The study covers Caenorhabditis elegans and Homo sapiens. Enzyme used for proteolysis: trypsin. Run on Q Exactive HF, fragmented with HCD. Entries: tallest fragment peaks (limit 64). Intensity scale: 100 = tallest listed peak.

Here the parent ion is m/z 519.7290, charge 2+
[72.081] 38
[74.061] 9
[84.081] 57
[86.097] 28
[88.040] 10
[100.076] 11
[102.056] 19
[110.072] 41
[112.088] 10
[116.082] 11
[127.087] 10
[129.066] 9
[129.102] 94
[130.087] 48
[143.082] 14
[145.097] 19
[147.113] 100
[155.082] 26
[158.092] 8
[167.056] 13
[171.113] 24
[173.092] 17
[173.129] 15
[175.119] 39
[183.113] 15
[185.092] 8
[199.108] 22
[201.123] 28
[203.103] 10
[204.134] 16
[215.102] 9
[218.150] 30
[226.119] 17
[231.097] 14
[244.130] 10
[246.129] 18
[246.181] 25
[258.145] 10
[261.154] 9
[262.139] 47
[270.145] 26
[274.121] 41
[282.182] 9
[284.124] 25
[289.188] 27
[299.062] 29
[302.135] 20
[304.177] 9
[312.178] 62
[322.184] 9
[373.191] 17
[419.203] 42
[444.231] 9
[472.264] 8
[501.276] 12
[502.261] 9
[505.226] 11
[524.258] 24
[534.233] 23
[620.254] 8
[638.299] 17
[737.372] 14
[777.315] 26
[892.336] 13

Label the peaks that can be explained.
147.113 → y1 +K
262.139 → y2 +D
505.226 → y5 +AGD
620.254 → y6 +D
304.177 → b2 +RF
419.203 → b3 +N[+0.9840]
534.233 → b4 +D
777.315 → b7 +AGD
892.336 → b8 +D
129.102 → y1-18
130.087 → y1-17
244.130 → y2-18
84.081 → immonium K-17
88.040 → immonium D
112.088 → immonium R-17

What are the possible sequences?
RFN[+0.9840]DAGDDK
P(correct): 0.99

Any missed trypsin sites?
The peptide has 1, after R1.

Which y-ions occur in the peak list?
y1, y2, y5 and y6.

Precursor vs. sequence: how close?
Taking 519.7280 as the calculated m/z, the error equals +2.0 ppm.